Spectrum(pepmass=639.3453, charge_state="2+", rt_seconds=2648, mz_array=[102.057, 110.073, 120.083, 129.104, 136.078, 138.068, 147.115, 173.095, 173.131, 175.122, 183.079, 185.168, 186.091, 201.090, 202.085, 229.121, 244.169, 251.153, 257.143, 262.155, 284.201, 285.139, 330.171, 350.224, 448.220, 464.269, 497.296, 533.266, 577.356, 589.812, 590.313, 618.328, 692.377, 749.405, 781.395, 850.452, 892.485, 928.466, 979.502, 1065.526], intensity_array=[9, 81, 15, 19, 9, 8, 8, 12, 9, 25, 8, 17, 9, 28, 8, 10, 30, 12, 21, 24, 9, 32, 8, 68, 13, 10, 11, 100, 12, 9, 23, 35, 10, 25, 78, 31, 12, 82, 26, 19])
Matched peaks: y1 175.122, y2 262.155, y4 448.220, y6 618.328, y7 781.395, y8 928.466, y9 1065.526, y9 2+ 533.266, y10 2+ 589.812, b3 350.224, b4 497.296, a2 185.168, LH internal 251.153, HF-CO internal 257.143, HF internal 285.139, imm. E 102.057, imm. H 110.073, imm. F 120.083, imm. Y 136.078
Sequences that fit:
#1 VLHFYGIGESR	99%
Elemental formula: C59H88N16O16
Precursor mass error: +15.3 ppm
Share of listed intensity explained: 68%
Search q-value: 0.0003
Source protein: Putative competence-damage inducible protein (cinA, A0A1D2L7N7)
Position in protein: 182-192
Stretches of unproven order: G6-I7, G8-E9
Probably mixed in: EAVETGDIAAFR (2+), giving b2 201.090, y4 464.269, y5 577.356, y6 692.377, y7 749.405, y8 850.452, y9 979.502

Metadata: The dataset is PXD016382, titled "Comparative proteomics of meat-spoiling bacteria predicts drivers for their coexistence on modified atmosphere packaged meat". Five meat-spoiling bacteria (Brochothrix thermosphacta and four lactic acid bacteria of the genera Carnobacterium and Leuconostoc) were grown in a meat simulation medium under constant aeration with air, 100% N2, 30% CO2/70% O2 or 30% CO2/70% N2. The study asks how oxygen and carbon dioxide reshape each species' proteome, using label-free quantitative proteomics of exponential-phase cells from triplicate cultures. The sample: material: bacterial cells; medium: meat simulation medium; time: exponential growth phase. Digestion enzyme: trypsin. Spectra from Q Exactive HF-X, fragmentation method HCD.